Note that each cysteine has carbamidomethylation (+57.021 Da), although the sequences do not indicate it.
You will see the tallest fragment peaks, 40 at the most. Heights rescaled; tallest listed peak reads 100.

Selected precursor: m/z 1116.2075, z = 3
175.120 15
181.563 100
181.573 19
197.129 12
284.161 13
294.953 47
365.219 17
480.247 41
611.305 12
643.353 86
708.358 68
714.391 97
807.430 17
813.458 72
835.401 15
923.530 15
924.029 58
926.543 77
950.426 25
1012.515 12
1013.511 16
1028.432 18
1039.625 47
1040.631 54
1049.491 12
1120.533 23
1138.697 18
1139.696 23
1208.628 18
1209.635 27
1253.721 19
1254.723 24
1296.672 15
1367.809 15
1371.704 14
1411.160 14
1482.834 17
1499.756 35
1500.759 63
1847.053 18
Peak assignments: b(9) 926.543; b(8) 813.458; y(8) 950.426; y(10) 1120.533; y(1) 175.120; y(7) 835.401; b(2) 284.161; y(9) 1049.491
Potential peptides:
#1 [Acetyl]-QIKAAASTLEDIEVK[Acetyl]DDEWAVDMSEEAIR [30%]
#2 other [70%]
Observed mass: 3345.601 Da

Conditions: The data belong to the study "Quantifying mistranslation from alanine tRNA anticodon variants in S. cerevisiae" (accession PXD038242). Material from Saccharomyces cerevisiae was analysed. Digestion enzyme: trypsin. Fragmentation by HCD; spectra measured on Orbitrap Eclipse.